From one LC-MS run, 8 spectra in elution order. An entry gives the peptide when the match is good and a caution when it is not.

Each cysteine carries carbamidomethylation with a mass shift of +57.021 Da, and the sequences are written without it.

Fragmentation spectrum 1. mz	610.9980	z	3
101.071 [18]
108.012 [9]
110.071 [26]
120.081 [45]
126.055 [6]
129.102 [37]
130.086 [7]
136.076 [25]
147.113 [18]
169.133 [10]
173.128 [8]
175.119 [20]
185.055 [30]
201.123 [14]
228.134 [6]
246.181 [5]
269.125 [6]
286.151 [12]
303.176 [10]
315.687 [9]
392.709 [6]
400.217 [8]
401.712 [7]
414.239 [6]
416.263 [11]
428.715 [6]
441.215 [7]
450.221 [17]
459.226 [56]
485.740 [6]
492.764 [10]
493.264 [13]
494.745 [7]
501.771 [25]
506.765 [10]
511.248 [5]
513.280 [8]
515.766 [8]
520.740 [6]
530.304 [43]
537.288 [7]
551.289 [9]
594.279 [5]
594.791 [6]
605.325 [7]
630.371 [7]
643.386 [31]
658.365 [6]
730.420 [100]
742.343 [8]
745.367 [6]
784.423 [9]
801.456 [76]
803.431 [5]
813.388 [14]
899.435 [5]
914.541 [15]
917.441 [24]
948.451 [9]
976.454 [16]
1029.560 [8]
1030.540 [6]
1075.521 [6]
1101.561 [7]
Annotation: 101.071 (imm. Q) | 120.081 (imm. F) | 173.128 (int SL-CO) | 175.119 (y1) | 201.123 (int SL) | 228.134 (int LN) | 269.125 (b2-NH3) | 286.151 (b2) | 303.176 (y2) | 392.709 (b7-H2O++) | 401.712 (b7++) | 416.263 (y3) | 450.221 (b8-H2O++) | 459.226 (b8++) | 506.765 (b9-H2O++) | 513.280 (y4-NH3) | 515.766 (b9++) | 530.304 (y4) | 551.289 (b10++) | 605.325 (p-NH3+++) | 630.371 (a5) | 643.386 (y5) | 658.365 (b5) | 730.420 (y6) | 801.456 (y7) | 899.435 (b8-H2O) | 914.541 (y8) | 917.441 (b8) | 1029.560 (y9) | 1030.540 (b9) | 1101.561 (b10)
Possible peptides:
* ERKPFGSDLASLNIQR | 50%
* ERKPFGSDLASINIQR | 50%
Mass alone cannot separate the I and L versions.

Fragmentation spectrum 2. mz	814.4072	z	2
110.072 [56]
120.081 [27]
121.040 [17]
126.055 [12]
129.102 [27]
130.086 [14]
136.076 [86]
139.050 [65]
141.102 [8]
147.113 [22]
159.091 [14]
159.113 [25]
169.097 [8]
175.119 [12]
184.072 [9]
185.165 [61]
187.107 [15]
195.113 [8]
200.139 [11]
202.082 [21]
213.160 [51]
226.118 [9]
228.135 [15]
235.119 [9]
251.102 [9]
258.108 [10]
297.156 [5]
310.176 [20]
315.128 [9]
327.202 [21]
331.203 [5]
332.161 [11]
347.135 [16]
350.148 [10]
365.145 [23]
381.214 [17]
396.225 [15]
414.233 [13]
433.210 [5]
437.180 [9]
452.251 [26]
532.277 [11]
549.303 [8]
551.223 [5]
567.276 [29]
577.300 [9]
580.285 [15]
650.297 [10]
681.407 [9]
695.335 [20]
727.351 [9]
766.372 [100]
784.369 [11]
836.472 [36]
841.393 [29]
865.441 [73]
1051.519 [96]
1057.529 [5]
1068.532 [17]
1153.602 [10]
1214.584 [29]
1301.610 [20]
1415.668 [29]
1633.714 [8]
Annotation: 129.102 (y1-H2O) | 130.086 (y1-NH3) | 136.076 (imm. Y) | 147.113 (y1) | 159.091 (imm. W) | 184.072 (int NS-H2O) | 185.165 (a2) | 200.139 (int LN-CO) | 202.082 (int NS) | 213.160 (b2) | 228.135 (int LN) | 251.102 (int SY) | 258.108 (int DAA) | 310.176 (y2) | 315.128 (int AQD) | 327.202 (b3) | 347.135 (int NSY-H2O) | 350.148 (int YW) | 365.145 (int NSY) | 381.214 (y3) | 396.225 (b4-H2O) | 414.233 (b4) | 437.180 (int SYW) | 452.251 (y4) | 549.303 (a5) | 551.223 (int NSYW) | 567.276 (y5) | 577.300 (b5) | 695.335 (y6) | 766.372 (y7) | 865.441 (y8) | 1051.519 (y9) | 1214.584 (y10) | 1301.610 (y11) | 1415.668 (y12)
Possible peptides:
* VLNSYWVAQDAAYK | 99%
Chemical formula: C76H110N18O22 | Calculated mass: 1626.8042 Da

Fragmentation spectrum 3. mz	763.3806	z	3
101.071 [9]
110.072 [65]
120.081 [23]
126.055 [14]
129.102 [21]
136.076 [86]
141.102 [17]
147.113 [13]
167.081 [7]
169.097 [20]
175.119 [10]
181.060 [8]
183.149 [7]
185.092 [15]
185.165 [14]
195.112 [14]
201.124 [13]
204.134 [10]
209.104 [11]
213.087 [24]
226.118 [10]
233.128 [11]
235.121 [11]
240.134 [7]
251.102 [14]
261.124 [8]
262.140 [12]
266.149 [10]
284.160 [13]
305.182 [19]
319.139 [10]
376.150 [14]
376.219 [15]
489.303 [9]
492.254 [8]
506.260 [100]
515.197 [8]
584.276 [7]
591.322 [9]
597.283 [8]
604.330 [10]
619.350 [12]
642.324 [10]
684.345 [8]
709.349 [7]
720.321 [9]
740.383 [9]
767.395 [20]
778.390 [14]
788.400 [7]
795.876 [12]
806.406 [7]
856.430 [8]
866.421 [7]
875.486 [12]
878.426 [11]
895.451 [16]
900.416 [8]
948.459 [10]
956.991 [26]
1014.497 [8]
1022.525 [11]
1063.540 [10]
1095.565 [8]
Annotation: 101.071 (imm. Q) | 110.072 (imm. H) | 129.102 (y1-H2O) | 136.076 (imm. Y) | 147.113 (y1) | 204.134 (y2) | 233.128 (a2) | 261.124 (b2) | 305.182 (y3) | 376.150 (b3) | 376.219 (y4) | 489.303 (y5) | 597.283 (b10++) | 604.330 (y6) | 767.395 (y7) | 878.426 (y8-NH3) | 895.451 (y8) | 900.416 (b15++) | 956.991 (y17++) | 1014.497 (y18++) | 1095.565 (y10)
Possible peptides:
* YPDPIIHQNDSIQYDIATGK | 99%
Chemical formula: C102H154N26O34 | Calculated mass: 2287.1121 Da

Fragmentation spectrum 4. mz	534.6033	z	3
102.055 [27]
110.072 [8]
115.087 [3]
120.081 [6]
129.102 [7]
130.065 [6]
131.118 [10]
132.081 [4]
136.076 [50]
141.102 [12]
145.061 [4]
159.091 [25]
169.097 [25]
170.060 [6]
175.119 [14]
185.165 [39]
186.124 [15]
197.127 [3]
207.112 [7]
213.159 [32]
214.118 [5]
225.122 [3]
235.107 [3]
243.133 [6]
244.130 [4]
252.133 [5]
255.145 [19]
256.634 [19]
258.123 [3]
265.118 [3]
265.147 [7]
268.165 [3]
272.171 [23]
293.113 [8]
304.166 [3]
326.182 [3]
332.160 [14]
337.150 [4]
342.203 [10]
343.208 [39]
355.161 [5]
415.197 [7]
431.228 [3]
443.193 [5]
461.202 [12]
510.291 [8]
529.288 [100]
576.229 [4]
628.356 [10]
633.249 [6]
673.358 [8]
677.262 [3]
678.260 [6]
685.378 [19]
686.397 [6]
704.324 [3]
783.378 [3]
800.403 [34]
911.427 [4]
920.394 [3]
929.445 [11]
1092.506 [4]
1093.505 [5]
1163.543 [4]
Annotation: 102.055 (imm. E) | 136.076 (imm. Y) | 141.102 (int PA-CO) | 159.091 (imm. W) | 169.097 (int PA) | 175.119 (y1) | 185.165 (a2) | 207.112 (int AY-CO) | 213.159 (b2) | 225.122 (int LE-H2O) | 235.107 (int AY) | 243.133 (int LE) | 255.145 (y2-NH3) | 256.634 (y4-NH3++) | 258.123 (int WA) | 265.118 (int YE-CO) | 265.147 (y4++) | 272.171 (y2) | 293.113 (int YE) | 326.182 (y3-NH3) | 332.160 (int PAY) | 342.203 (b3) | 343.208 (y3) | 461.202 (int EPAY) | 510.291 (b5) | 529.288 (y4) | 576.229 (int PAYED) | 628.356 (y5) | 633.249 (int PAYEDG) | 673.358 (b6) | 685.378 (y6) | 783.378 (y7-NH3) | 800.403 (y7) | 911.427 (y8-H2O) | 929.445 (y8) | 1092.506 (y9) | 1093.505 (y9 M+1) | 1163.543 (y10)
Possible peptides:
* VLEPAYEDGVWAPR | 99%
Chemical formula: C74H108N18O22 | Calculated mass: 1600.7886 Da

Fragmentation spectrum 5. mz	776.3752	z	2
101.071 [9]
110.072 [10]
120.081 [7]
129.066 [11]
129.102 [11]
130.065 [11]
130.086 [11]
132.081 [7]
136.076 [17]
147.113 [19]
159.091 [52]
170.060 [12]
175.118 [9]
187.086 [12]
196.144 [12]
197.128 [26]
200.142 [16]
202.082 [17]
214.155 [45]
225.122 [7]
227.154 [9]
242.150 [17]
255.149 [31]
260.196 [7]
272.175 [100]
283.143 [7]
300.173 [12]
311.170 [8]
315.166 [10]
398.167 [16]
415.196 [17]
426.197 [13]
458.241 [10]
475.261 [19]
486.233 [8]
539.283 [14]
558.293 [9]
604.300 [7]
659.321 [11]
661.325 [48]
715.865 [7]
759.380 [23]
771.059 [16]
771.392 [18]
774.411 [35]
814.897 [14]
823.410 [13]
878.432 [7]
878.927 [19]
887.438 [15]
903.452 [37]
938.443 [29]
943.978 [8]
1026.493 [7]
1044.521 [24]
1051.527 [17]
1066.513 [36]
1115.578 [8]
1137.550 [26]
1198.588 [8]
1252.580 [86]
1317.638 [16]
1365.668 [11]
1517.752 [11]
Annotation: 136.076 (imm. Y) | 159.091 (imm. W) | 175.118 (y1) | 272.175 (a2) | 300.173 (b2) | 415.196 (b3) | 458.241 (a4) | 475.261 (y4) | 486.233 (b4) | 604.300 (y5) | 661.325 (y6) | 774.411 (y7) | 903.452 (y8) | 1066.513 (y9) | 1137.550 (y10) | 1252.580 (y11) | 1365.668 (y12)
Possible peptides:
* WIDAYELGESVNR | 99%
Chemical formula: C69H102N18O23 | Calculated mass: 1550.7365 Da

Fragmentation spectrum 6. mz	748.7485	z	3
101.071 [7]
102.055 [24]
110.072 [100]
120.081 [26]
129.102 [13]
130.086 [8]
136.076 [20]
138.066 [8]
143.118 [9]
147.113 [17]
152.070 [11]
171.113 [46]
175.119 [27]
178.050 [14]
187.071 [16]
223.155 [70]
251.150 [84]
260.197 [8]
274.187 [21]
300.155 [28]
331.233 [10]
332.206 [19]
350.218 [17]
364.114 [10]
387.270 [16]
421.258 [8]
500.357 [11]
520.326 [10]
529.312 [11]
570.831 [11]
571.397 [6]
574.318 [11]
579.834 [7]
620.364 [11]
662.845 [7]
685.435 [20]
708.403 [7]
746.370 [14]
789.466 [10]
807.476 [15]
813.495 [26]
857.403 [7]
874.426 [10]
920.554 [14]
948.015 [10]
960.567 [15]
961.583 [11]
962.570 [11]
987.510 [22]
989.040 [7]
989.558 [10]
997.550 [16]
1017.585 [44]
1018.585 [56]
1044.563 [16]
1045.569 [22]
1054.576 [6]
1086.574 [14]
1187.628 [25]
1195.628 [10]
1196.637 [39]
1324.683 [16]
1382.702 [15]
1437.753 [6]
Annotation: 101.071 (imm. Q) | 110.072 (imm. H) | 129.102 (y1-H2O) | 130.086 (y1-NH3) | 143.118 (int VA-CO) | 147.113 (y1) | 171.113 (int VA) | 187.071 (int DA) | 223.155 (a2) | 251.150 (b2) | 260.197 (y2) | 300.155 (int DAI) | 331.233 (y3) | 332.206 (b3-H2O) | 350.218 (b3) | 421.258 (b4) | 520.326 (b5) | 529.312 (b10++) | 570.831 (b11-H2O++) | 574.318 (y5) | 579.834 (b11++) | 620.364 (b12-H2O++) | 662.845 (y12++) | 708.403 (b7) | 746.370 (y7) | 789.466 (b8-H2O) | 807.476 (b8) | 857.403 (y8-NH3) | 874.426 (y8) | 920.554 (b9) | 948.015 (y18++) | 987.510 (y9) | 989.040 (y19-NH3++) | 997.550 (y19++) | 1045.569 (y20-NH3++) | 1086.574 (y10) | 1187.628 (y11) | 1324.683 (y12)
Possible peptides:
* HLVAVSTVIHTVIQGDQDAIK | 99%
Chemical formula: C99H166N28O31 | Calculated mass: 2243.2274 Da

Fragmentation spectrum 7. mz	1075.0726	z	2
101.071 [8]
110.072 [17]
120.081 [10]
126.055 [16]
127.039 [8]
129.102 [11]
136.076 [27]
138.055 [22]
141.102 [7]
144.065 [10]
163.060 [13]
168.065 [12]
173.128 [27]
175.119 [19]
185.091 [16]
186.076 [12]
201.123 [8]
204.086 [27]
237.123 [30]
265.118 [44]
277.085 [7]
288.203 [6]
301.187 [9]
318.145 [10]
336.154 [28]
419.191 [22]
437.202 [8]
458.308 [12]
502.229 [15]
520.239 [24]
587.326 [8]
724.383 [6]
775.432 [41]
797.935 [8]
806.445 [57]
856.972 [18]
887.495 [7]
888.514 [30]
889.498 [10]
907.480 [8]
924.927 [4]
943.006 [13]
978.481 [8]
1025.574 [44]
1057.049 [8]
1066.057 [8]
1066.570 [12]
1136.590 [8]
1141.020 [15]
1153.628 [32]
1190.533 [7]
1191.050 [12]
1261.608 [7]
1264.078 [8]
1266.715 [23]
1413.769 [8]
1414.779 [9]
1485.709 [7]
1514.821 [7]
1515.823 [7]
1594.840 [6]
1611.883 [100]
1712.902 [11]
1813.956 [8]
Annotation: 101.071 (imm. Q) | 110.072 (imm. H) | 120.081 (imm. F) | 136.076 (imm. Y) | 173.128 (int IS-CO) | 175.119 (y1) | 201.123 (int IS) | 237.123 (a2) | 265.118 (b2) | 288.203 (y2) | 318.145 (b3-H2O) | 336.154 (b3) | 419.191 (b4-H2O) | 437.202 (b4) | 458.308 (y4) | 520.239 (b5-H2O) | 775.432 (y7) | 797.935 (y14-NH3++) | 806.445 (y14++) | 856.972 (y15++) | 888.514 (y8) | 907.480 (y16++) | 943.006 (y17++) | 978.481 (b9-H2O) | 1025.574 (y9) | 1066.057 (p-H2O++) | 1136.590 (y10-NH3) | 1153.628 (y10) | 1261.608 (b11) | 1266.715 (y11) | 1413.769 (y12) | 1414.779 (y12 M+1) | 1514.821 (y13) | 1515.823 (y13 M+1) | 1594.840 (y14-NH3) | 1611.883 (y14) | 1813.956 (y16)
Possible peptides:
* TYATTPTFLQHISTEAVLR | 90%
Chemical formula: C97H153N25O30 | Calculated mass: 2148.1215 Da

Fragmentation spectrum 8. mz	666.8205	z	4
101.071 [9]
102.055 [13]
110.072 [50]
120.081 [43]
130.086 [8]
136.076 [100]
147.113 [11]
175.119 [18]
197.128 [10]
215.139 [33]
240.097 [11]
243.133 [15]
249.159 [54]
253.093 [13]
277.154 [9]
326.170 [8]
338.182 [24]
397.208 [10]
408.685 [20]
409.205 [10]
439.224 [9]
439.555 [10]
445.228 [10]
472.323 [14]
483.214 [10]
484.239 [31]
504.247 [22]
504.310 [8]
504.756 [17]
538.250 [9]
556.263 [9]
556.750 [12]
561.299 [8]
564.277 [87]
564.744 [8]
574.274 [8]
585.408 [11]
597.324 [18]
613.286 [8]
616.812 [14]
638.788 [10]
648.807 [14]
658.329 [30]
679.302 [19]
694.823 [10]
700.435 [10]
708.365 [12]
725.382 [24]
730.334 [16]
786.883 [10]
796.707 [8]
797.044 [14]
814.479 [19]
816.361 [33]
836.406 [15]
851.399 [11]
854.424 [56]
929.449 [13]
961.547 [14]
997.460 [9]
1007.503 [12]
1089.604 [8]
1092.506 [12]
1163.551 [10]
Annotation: 102.055 (imm. E) | 110.072 (imm. H) | 120.081 (imm. F) | 136.076 (imm. Y) | 175.119 (y1) | 249.159 (a2) | 253.093 (int HD) | 277.154 (b2) | 338.182 (y2) | 408.685 (y6++) | 538.250 (y8-NH3++) | 564.277 (y4) | 679.302 (y5) | 694.823 (b12++) | 786.883 (b14++) | 796.707 (y20+++) | 797.044 (y20+++ M+1) | 816.361 (y6) | 929.449 (y7) | 997.460 (y16++) | 1092.506 (y8) | 1163.551 (y9)
Possible peptides:
* LYGSLHNFGHDFLAYIHDPEYR | 99%
Chemical formula: C125H170N32O34 | Calculated mass: 2663.2557 Da

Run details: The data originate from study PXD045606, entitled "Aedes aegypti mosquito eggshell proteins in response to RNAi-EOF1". Source species: Aedes aegypti aegypti. Eggshells enriched by Dounce homogenization and filtration, extracted in 6 M guanidine HCl, ethanol precipitated, run 1 cm into SDS-PAGE gel, in-gel trypsin/LysC digestion, Q Exactive Plus nanoESI LC-MS/MS. Sample conditions: material: eggshell from mature ovarian follicles; extract: 6 M guanidine hydrochloride extraction, gel band; time: 4 days after blood meal. Protease for the digest: trypsin. Analysis was carried out on Q Exactive Plus.